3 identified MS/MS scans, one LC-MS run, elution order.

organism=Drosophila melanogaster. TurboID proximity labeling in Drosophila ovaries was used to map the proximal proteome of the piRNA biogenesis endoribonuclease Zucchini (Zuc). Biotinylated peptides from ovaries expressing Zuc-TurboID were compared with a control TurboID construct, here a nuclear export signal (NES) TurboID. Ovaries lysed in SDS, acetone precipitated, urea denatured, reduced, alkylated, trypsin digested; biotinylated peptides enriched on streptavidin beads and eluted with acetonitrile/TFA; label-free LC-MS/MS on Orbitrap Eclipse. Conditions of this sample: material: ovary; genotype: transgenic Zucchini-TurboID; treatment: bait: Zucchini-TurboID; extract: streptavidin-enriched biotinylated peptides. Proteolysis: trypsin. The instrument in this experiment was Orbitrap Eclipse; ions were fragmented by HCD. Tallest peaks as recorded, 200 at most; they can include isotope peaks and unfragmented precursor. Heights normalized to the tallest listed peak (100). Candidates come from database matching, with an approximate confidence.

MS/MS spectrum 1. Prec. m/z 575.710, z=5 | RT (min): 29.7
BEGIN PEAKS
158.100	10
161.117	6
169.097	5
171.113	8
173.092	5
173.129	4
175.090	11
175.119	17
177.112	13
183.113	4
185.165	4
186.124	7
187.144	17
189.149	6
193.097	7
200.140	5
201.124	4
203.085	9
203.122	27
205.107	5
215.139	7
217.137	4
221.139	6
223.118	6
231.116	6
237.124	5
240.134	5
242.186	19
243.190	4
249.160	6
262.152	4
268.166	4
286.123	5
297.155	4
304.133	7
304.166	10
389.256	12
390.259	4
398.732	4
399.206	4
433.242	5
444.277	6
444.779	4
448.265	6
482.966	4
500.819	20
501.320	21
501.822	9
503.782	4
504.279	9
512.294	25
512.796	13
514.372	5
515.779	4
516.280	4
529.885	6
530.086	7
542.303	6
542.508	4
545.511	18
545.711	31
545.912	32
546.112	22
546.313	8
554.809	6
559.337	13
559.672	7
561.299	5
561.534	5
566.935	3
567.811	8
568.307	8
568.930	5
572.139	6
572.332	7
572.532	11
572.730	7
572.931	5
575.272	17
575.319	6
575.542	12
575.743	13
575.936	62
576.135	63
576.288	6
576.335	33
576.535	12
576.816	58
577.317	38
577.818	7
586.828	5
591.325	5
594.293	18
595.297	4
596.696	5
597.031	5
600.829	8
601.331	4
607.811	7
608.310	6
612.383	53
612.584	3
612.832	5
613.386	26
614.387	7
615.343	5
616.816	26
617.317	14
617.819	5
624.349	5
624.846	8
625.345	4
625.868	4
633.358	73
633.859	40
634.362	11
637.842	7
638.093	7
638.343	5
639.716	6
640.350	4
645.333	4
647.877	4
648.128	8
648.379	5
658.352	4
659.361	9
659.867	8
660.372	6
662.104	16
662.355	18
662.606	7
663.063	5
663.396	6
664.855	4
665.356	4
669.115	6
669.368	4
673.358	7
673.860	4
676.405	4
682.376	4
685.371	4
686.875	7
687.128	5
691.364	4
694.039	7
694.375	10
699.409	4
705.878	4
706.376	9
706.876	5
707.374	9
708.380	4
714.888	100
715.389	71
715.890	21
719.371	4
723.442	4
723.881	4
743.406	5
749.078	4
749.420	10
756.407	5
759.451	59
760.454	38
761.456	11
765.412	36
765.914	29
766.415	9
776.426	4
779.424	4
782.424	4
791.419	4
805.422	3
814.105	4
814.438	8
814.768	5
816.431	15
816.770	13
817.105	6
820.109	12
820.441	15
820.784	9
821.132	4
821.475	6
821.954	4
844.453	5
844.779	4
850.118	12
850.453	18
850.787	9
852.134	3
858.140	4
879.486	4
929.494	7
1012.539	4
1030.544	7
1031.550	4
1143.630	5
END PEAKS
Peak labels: [(175.119, "y1 +R"), (262.152, "y2 +S"), (512.294, "y4 +HL"), (640.350, "y5 +Q"), (398.732, "y6^2 +R"), (448.265, "y7^2 +V"), (633.358, "y10^2 +LEQ"), (714.888, "y11^2 +Y"), (765.412, "y12^2 +T"), (821.954, "y13^2 +L"), (776.426, "y19^3"), (820.109, "y20^3 +M"), (203.085, "b2 +MA"), (304.133, "b3 +T"), (516.280, "b9^2"), (616.816, "b11^2 +SN"), (673.358, "b12^2 +L"), (723.881, "b13^2 +T"), (779.424, "y6-17"), (503.782, "y8-17^2"), (567.811, "y9-18^2"), (568.307, "y9-17^2"), (624.349, "y10-18^2"), (624.846, "y10-17^2"), (705.878, "y11-18^2"), (706.376, "y11-17^2"), (756.407, "y12-18^2"), (286.123, "b3-18"), (399.206, "b4-18"), (814.438, "b7-18"), (607.811, "b11-18^2"), (175.090, "a2"), (608.310, "b11-18^2 13C"), (617.317, "b11^2 13C"), (617.819, "b11^2 13C2"), (625.345, "y10-17^2 13C"), (633.859, "y10^2 13C"), (634.362, "y10^2 13C2"), (673.860, "b12^2 13C"), (706.876, "y11-17^2 13C"), (715.389, "y11^2 13C"), (715.890, "y11^2 13C2"), (765.914, "y12^2 13C"), (766.415, "y12^2 13C2"), (820.441, "y20^3 13C")]
Sequences that fit: {"MATIMKRQASNLTYLEQVRQHLSR": "90%"}
Order not shown by the fragments: M1-A2, K6-A9, S10-N11, L15-Q17, H21-L22

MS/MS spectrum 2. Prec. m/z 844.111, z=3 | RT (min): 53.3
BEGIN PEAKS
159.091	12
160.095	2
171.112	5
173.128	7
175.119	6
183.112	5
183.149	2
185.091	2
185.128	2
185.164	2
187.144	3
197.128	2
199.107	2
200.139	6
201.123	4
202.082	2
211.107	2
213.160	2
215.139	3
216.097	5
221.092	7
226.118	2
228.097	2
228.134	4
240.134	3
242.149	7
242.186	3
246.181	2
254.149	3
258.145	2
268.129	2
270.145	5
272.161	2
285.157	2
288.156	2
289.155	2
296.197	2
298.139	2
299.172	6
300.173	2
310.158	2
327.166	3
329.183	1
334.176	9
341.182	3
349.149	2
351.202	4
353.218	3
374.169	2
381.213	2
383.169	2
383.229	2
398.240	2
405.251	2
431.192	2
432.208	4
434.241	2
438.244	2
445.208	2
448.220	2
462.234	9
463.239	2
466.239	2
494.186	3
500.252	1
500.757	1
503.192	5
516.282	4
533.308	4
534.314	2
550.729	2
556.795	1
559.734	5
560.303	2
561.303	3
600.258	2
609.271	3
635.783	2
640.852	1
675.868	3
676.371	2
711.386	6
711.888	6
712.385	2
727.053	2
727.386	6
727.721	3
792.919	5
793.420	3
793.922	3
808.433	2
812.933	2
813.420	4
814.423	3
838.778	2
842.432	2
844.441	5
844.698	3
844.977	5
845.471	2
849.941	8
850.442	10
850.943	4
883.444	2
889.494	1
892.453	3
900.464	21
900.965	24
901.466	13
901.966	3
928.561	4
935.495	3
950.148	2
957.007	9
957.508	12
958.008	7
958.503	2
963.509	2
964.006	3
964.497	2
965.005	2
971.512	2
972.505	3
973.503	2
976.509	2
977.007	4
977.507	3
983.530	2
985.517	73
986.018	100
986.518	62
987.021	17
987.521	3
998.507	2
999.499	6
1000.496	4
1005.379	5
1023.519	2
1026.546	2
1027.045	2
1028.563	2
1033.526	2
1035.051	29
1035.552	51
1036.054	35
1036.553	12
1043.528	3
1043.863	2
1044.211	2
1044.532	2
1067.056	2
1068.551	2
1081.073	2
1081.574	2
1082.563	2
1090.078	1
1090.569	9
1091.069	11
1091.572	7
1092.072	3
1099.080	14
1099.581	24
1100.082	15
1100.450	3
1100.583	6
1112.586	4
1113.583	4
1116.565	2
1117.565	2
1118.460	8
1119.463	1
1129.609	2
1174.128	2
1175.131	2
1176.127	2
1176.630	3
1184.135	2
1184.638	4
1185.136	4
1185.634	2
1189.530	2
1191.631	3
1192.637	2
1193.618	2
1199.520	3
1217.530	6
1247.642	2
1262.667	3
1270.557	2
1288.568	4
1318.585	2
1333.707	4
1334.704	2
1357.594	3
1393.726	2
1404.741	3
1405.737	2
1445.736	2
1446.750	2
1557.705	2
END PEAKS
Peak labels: [(175.119, "y1 +R"), (675.868, "y12^2"), (711.386, "y13^2 +A"), (792.919, "y14^2 +Y"), (849.941, "y15^2 +N"), (900.464, "y16^2 +T"), (957.007, "y17^2 +L"), (985.517, "y18^2 +G"), (1035.051, "y19^2 +V"), (1099.080, "y20^2 +Q"), (1184.135, "y22^2 +GI"), (221.092, "b2 +YG"), (334.176, "b3 +I"), (462.234, "b4 +Q"), (561.303, "b5 +V"), (1028.563, "y9-17"), (1191.631, "y10-17"), (1262.667, "y11-17"), (1333.707, "y12-17"), (1404.741, "y13-17"), (976.509, "y18-18^2"), (977.007, "y18-17^2"), (1026.546, "y19-17^2"), (1090.078, "y20-18^2"), (1090.569, "y20-17^2"), (445.208, "b4-17"), (434.241, "a4"), (533.308, "a5"), (254.149, "int. GLT-18"), (272.161, "int. GLT"), (285.157, "int. QVG"), (299.172, "int. GIQ"), (329.183, "int. LTN"), (349.149, "int. NYA"), (398.240, "int. GIQV"), (300.173, "int. GIQ 13C"), (463.239, "b4 13C"), (534.314, "a5 13C"), (676.371, "y12^2 13C"), (711.888, "y13^2 13C"), (712.385, "y13^2 13C2"), (793.420, "y14^2 13C"), (793.922, "y14^2 13C2"), (850.442, "y15^2 13C"), (850.943, "y15^2 13C2"), (900.965, "y16^2 13C"), (901.466, "y16^2 13C2"), (901.966, "y16^2 13C3"), (957.508, "y17^2 13C"), (958.008, "y17^2 13C2"), (958.503, "y17^2 13C3"), (977.507, "y18-17^2 13C"), (986.018, "y18^2 13C"), (986.518, "y18^2 13C2"), (987.021, "y18^2 13C3"), (1027.045, "y19-17^2 13C"), (1035.552, "y19^2 13C"), (1036.054, "y19^2 13C2"), (1036.553, "y19^2 13C3"), (1091.069, "y20-17^2 13C"), (1091.572, "y20-17^2 13C2"), (1092.072, "y20-17^2 13C3"), (1099.581, "y20^2 13C"), (1100.082, "y20^2 13C2"), (1100.583, "y20^2 13C3"), (1184.638, "y22^2 13C"), (1185.136, "y22^2 13C2"), (1185.634, "y22^2 13C3"), (1192.637, "y10-17 13C"), (1334.704, "y12-17 13C"), (1405.737, "y13-17 13C")]
Sequences that fit: {"YGIQVGLTNYAAAYC(cam)TGLLVARR": "99%"}
Order not shown by the fragments: A12-R22

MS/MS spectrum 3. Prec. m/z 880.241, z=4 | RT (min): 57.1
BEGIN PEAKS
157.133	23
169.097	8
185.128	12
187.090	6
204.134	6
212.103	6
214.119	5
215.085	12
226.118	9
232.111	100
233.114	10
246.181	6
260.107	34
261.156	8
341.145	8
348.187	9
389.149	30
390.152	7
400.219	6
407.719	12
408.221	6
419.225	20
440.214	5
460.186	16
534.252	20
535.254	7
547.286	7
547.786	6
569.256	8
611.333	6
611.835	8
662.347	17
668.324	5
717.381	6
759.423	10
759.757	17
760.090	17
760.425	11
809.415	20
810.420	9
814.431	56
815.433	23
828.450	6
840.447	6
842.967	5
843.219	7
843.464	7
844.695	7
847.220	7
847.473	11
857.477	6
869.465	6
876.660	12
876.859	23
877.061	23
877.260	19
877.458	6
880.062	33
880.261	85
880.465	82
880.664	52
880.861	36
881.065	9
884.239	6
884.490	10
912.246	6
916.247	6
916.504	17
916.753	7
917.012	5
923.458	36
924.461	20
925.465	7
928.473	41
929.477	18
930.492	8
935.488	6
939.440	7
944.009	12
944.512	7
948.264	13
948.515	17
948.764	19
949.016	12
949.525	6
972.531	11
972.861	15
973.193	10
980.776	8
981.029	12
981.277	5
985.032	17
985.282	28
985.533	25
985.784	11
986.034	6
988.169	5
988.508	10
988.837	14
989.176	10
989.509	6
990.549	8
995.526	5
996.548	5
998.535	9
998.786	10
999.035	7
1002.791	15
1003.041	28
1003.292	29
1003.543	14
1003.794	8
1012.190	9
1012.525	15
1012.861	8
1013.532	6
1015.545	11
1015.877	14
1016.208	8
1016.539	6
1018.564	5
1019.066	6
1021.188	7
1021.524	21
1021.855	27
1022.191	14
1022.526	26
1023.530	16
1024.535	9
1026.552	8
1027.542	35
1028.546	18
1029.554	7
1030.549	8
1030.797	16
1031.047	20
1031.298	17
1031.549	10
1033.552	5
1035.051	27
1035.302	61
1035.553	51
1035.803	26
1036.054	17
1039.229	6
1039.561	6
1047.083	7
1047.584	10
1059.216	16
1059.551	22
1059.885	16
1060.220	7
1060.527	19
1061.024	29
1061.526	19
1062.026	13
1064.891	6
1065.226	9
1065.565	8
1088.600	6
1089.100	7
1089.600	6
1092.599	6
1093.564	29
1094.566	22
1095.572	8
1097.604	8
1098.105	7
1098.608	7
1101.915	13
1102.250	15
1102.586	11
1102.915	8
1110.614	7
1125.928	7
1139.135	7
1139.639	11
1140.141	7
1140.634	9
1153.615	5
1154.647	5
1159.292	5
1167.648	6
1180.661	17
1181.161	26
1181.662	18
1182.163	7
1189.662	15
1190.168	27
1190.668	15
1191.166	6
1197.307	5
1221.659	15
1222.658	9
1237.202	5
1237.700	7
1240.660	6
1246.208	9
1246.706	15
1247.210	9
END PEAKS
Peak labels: [(246.181, "y2 +VK"), (717.381, "y6"), (814.431, "y7 +P"), (407.719, "y7^2"), (928.473, "y8 +N"), (1027.542, "y9 +V"), (185.128, "b2 +AL"), (400.219, "b5 +TGG"), (1139.135, "b22^2"), (759.757, "b22^3"), (1189.662, "b23^2 +T"), (1246.208, "b24^2 +I"), (1180.661, "b23-18^2"), (1181.161, "b23-17^2"), (1237.202, "b24-18^2"), (157.133, "a2"), (408.221, "y7^2 13C"), (760.090, "b22^3 13C"), (760.425, "b22^3 13C2"), (815.433, "y7 13C"), (929.477, "y8 13C"), (1028.546, "y9 13C"), (1029.554, "y9 13C2"), (1030.549, "y9 13C3"), (1139.639, "b22^2 13C"), (1140.141, "b22^2 13C2"), (1140.634, "b22^2 13C3"), (1181.662, "b23-17^2 13C"), (1182.163, "b23-17^2 13C2"), (1190.168, "b23^2 13C"), (1190.668, "b23^2 13C2"), (1191.166, "b23^2 13C3"), (1237.700, "b24-18^2 13C"), (1246.706, "b24^2 13C"), (1247.210, "b24^2 13C2")]
Sequences that fit: {"ALTGGIAMLFKKNKVTQLTGFGTIVNPNEVEVK": "90%"}
Order not shown by the fragments: A1-L2, T3-G5, I6-G22, N28-E31, V32-K33